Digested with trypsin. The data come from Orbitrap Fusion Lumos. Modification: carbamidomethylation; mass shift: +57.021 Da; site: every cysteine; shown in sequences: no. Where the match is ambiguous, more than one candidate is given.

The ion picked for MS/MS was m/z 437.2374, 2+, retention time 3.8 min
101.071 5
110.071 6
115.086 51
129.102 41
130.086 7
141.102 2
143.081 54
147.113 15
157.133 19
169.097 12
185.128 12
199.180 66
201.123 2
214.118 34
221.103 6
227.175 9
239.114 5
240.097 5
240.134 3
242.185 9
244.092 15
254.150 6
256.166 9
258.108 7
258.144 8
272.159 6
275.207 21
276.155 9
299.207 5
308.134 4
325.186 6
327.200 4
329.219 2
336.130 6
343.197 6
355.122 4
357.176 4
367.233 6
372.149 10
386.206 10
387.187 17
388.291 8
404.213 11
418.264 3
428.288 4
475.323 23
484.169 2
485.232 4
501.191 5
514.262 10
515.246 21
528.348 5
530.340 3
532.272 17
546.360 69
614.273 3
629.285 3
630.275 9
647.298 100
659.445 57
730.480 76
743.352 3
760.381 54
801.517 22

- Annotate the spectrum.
  147.113 y1+ | 276.155 y2+ | 404.213 y3+ | 532.272 y4+ | 647.298 y5+ | 760.381 y6+ | 227.175 b2+ | 129.102 y1-H2O+ | 130.086 y1-NH3+ | 258.144 y2-H2O+ | 386.206 y3-H2O+ | 387.187 y3-NH3+ | 514.262 y4-H2O+ | 515.246 y4-NH3+ | 629.285 y5-H2O+ | 630.275 y5-NH3+ | 743.352 y6-NH3+ | 199.180 a2+ | 357.176 internal LDQ | 372.149 internal DQQ | 485.232 internal LDQQ | 501.191 internal DQQE | 101.071 immonium Q

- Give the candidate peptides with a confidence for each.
  LLDQQEK
How sure: 99%
Probably mixed in: AAALASLKK, charge 2, m/z 436.78; its peaks: 143.081 b2+ | 214.118 b3+ | 275.207 y2+ | 327.200 b4+ | 388.291 y3+ | 475.323 y4+ | 546.360 y5+ | 659.445 y6+ | 730.480 y7+ | 801.517 y8+